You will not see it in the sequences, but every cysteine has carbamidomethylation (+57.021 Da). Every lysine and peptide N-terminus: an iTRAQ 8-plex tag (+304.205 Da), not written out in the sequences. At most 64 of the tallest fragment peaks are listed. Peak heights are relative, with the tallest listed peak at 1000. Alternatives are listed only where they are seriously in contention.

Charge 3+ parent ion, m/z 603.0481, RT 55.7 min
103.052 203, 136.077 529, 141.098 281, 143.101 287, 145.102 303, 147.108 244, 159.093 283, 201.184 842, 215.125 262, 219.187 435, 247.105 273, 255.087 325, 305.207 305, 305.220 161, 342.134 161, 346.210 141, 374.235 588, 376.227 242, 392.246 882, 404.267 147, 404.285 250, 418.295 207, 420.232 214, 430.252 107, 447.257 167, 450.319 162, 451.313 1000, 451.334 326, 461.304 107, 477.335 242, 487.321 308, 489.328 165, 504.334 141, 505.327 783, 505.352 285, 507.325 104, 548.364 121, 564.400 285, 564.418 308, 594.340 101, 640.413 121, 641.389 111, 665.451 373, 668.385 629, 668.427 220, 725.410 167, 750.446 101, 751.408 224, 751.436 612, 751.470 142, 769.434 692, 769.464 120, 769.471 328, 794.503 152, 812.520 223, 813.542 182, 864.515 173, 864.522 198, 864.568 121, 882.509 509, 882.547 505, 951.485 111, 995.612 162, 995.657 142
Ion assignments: 451.313 = y1 +K | 564.400 = y2 +L | 665.451 = y3 +T | 812.520 = y4 +F | 392.246 = b1 +S | 505.327 = b2 +I | 668.385 = b3 +Y | 769.434 = b4 +T | 882.509 = b5 +L | 995.612 = b6 +I | 794.503 = y4-H2O | 487.321 = b2-H2O | 751.436 = b4-H2O | 864.515 = b5-H2O | 477.335 = a2 | 136.077 = immonium Y
Possible identities:
1) SIYTLIFTLK: confident
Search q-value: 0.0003; Protein's organism: Arachis hypogaea; Precursor neutral mass: 1806.122 Da; Order taken from the database: none

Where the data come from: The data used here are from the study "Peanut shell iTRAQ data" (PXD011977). organism=Arachis hypogaea. Conditions of this sample: run type: fraction series; material: shell; extract: high-pH reversed-phase peptide fraction; itraq channels: mixed treatment conditions. Protein cleavage by trypsin. Instrument of acquisition: TripleTOF 5600.